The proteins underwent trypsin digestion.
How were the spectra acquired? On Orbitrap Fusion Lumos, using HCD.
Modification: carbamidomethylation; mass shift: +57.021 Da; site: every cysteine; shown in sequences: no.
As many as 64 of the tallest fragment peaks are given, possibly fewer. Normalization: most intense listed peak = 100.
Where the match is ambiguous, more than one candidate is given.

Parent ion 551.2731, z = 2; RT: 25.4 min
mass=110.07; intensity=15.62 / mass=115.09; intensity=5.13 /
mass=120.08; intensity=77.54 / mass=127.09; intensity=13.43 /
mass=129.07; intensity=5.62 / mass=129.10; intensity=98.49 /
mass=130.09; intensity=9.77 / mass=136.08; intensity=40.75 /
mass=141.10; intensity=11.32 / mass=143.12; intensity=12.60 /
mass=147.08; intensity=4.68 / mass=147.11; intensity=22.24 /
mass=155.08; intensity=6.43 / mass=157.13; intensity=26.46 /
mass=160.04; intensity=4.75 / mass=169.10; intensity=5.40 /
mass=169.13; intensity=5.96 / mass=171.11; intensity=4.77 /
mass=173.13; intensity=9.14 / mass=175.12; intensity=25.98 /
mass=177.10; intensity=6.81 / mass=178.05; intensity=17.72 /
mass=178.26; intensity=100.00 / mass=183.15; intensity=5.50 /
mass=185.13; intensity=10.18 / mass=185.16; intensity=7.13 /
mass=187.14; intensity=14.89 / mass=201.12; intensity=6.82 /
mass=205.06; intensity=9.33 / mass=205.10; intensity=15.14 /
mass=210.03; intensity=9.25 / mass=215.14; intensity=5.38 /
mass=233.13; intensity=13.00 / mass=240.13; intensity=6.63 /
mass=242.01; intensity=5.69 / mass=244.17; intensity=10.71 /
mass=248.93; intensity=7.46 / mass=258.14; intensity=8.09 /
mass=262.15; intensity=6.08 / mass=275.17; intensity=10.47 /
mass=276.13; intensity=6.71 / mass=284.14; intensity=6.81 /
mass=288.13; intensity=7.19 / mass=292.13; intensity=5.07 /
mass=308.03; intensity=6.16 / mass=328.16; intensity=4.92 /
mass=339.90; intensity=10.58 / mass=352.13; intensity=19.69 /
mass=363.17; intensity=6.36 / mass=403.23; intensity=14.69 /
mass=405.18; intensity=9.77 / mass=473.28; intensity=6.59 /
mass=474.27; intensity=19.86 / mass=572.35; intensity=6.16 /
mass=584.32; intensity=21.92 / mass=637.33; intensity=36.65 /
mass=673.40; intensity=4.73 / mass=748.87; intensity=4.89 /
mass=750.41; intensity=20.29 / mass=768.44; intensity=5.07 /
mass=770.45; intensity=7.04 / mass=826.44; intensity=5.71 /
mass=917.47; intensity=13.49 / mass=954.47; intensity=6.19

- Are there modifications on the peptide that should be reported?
  Yes (oxidation on M3).

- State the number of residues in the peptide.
  It contains 10 residues.

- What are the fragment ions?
  120.08 [imm(F)]; 129.10 [y1-H2O+]; 130.09 [y1-NH3+]; 136.08 [imm(Y)]; 147.11 [y1+]; 177.10 [a2+]; 205.10 [b2+]; 258.14 [y2-NH3+]; 275.17 [y2+]; 288.13 [b3-CH4SO+]; 292.13 [internal YAG]; 328.16 [internal AGAQ]; 352.13 [b3+]; 363.17 [internal YAGA]; 403.23 [y4+]; 474.27 [y5+]; 637.33 [y6+]; 750.41 [y7+]; 954.47 [y9+]

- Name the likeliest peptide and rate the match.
  #1 FGM(ox)IYAGAQK [99%]

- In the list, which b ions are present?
  b2 and b3.